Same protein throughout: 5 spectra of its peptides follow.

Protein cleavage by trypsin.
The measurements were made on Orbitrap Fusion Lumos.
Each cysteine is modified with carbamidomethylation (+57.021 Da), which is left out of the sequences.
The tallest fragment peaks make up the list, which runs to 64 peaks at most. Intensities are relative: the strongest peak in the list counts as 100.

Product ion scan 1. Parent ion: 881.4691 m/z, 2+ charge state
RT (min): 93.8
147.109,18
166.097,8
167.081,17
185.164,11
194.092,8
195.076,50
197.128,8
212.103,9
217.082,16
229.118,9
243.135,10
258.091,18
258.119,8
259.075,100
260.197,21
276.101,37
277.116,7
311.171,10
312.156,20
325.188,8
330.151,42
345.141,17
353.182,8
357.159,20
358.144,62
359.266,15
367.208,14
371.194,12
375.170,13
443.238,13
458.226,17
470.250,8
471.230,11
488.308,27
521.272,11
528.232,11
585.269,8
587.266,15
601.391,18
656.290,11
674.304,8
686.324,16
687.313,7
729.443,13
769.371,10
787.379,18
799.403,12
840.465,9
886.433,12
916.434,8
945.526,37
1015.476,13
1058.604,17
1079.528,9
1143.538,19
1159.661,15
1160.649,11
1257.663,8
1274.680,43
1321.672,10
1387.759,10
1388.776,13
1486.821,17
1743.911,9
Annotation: y2 (260.197); y3 (359.266); y4 (488.308); y5 (601.391); y6 (729.443); y8 (945.526); y9 (1058.604); y10 (1159.661); y11 (1274.680); y12 (1387.759); y13 (1486.821); b2 (276.101); b3 (375.170); y11-17 (1257.663); b2-64 (212.103); b2-18 (258.091); b2-17 (259.075); b3-64 (311.171); b3-18 (357.159); b3-17 (358.144); b4-17 (471.230); b5-18 (585.269); b6-18 (686.324); b7-18 (799.403); b8-18 (886.433); b9-18 (1015.476); b10-18 (1143.538); int. DT (217.082); int. ID (229.118); int. IE (243.135); int. SEQ (345.141); int. EQI-18 (353.182); int. EQI (371.194); int. LSEQ (458.226)
Assignment: QM[Oxidation]VIDTLSEQIEVLK
Confidence: 99%

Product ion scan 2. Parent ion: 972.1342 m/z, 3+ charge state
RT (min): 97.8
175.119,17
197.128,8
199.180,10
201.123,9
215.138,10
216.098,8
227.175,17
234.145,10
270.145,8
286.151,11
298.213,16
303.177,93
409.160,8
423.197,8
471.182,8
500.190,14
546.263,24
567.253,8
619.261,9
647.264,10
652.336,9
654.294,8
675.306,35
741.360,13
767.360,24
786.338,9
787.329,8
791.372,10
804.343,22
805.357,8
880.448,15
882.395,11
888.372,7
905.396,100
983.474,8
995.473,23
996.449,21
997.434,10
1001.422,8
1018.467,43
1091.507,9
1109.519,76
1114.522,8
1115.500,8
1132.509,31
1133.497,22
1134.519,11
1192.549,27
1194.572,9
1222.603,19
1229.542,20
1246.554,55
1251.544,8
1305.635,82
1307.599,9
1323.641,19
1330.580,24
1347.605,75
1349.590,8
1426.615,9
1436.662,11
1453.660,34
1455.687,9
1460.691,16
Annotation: y1 (175.119); y2 (303.177); y4 (546.263); y5 (675.306); y6 (804.343); y7 (905.396); y8 (1018.467); y9 (1132.509); y10 (1246.554); y11 (1347.605); y12 (1460.691); b2 (201.123); b6 (652.336); b7 (767.360); b8 (880.448); b9 (995.473); b10 (1109.519); b11 (1222.603); b12 (1323.641); y2-17 (286.151); y6-18 (786.338); y6-17 (787.329); y7-17 (888.372); y9-18 (1114.522); y9-17 (1115.500); y10-17 (1229.542); y11-17 (1330.580); b3-18 (270.145); b10-18 (1091.507); b12-18 (1305.635); b13-18 (1436.662); int. LT-18 (197.128); int. LT (215.138); int. TN (216.098)
Assignment: ISSVQHDLDNLTMITNNLTEEQDQR
Confidence: 99%

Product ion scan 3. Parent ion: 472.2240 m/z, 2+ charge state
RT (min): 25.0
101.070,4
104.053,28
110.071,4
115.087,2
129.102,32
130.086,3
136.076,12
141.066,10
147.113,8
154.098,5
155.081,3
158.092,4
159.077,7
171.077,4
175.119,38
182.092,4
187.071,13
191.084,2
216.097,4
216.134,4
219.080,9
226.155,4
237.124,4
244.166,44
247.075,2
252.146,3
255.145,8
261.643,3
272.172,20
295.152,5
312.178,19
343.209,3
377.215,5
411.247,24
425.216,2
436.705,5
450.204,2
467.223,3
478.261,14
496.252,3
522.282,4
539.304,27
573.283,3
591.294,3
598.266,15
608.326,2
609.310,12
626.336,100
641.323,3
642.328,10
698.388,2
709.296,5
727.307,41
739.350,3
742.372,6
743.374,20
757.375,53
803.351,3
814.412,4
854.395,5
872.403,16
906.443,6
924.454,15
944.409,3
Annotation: y1 (175.119); y2 (312.178); y3 (411.247); y4 (539.304); y5 (626.336); y6 (757.375); y7 (872.403); y7(2+) (436.705); b2 (187.071); y1-17 (158.092); y2-17 (295.152); y4-17 (522.282); y4-17(2+) (261.643); y5-18 (608.326); y5-17 (609.310); y7-18 (854.395); a2 (159.077); int. MS-28 (191.084); int. SQ (216.097); int. MS (219.080); int. DM (247.075); Imm-Q (101.070); Imm-M (104.053); Imm-H (110.071)
Assignment: ADMSQVHR
Confidence: 99%
Probable second peptide in the scan: QATYTTTR (2+, m/z 471.24): y3 (377.215); y4 (478.261); y5 (641.323); y6 (742.372)

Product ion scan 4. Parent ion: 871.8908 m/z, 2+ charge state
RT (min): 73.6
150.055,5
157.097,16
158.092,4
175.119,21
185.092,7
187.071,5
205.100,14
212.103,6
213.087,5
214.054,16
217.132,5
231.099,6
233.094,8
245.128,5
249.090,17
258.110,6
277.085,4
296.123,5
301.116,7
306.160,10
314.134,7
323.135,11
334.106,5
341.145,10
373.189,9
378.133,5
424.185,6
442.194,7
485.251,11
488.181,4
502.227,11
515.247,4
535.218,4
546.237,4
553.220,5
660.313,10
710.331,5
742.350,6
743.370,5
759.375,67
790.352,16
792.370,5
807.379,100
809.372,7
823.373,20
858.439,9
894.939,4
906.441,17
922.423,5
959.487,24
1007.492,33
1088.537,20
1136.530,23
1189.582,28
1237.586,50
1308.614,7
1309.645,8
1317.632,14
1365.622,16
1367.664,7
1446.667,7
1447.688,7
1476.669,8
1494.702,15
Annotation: y1 (175.119); y2 (306.160); y5 (710.331); y6 (807.379); y7 (906.441); y8 (1007.492); y9 (1136.530); y10 (1237.586); y11 (1308.614); y12 (1365.622); y13 (1494.702); b2 (249.090); b3 (378.133); y1-17 (158.092); y4-17 (546.237); y6-17 (790.352); y13-18 (1476.669); b2-64 (185.092); b3-64 (314.134); b5-64 (442.194); b5-18 (488.181); int. EG (187.071); int. TE-18 (213.087); int. PF-28 (217.132); int. TE (231.099); int. PF (245.128); int. QE (258.110); int. M[Oxidation]E (277.085); int. M[Oxidation]EG (334.106); int. PFQ (373.189); int. PFQE (502.227)
Assignment: TM[Oxidation]EGATETVPFQEMR
Confidence: 99%

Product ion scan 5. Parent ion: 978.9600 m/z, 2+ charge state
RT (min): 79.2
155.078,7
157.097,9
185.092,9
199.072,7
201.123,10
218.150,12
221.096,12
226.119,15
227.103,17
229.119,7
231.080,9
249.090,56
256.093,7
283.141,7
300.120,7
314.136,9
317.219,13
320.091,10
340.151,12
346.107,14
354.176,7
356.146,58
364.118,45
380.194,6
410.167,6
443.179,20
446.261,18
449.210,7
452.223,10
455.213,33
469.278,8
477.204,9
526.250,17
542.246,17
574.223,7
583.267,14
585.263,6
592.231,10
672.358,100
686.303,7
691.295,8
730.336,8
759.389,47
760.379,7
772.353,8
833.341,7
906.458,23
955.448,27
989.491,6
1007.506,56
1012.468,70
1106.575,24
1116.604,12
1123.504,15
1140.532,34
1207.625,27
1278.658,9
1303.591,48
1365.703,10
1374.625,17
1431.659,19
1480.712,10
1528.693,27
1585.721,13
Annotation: y2 (218.150); y3 (317.219); y4 (446.261); y6 (672.358); y7 (759.389); y8 (906.458); y9 (1007.506); y10 (1106.575); y11 (1207.625); y12 (1278.658); y13 (1365.703); y14 (1480.712); b2 (249.090); b3 (364.118); b4 (477.204); b5 (592.231); y2-17 (201.123); y9-18 (989.491); b2-64 (185.092); b2-18 (231.080); b3-64 (300.120); b3-18 (346.107); b5-18 (574.223); b7-64 (686.303); b8-18 (833.341); a2 (221.096); a4 (449.210); int. PE (227.103); int. DL (229.119); int. SPE (314.136); int. PEE (356.146); int. SPEE (443.179); int. PEEV (455.213); int. PEEVA (526.250)
Assignment: M[Oxidation]TDLDSATVTFSPEEVAK
Confidence: 99%
Probable second peptide in the scan: DTGPGPGAYQGPQFMNYR (2+, m/z 978.44): y3 (452.223); y4 (583.267); y5 (730.336); y7 (955.448); y8 (1012.468); y9 (1140.532); y10 (1303.591); y11 (1374.625); y13 (1528.693); y14 (1585.721)

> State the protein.
DUF4795 domain-containing protein (g.27942, A0A1B6GVF0, Cuerna arida).

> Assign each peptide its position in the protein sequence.
MTDLDSATVTFSPEEVAK (38-55), TMEGATETVPFQEMR (116-130), ISSVQHDLDNLTMITNNLTEEQDQR (251-275), QMVIDTLSEQIEVLK (276-290), ADMSQVHR (307-314).

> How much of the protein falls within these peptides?
81 of the 329 residues, or 25%.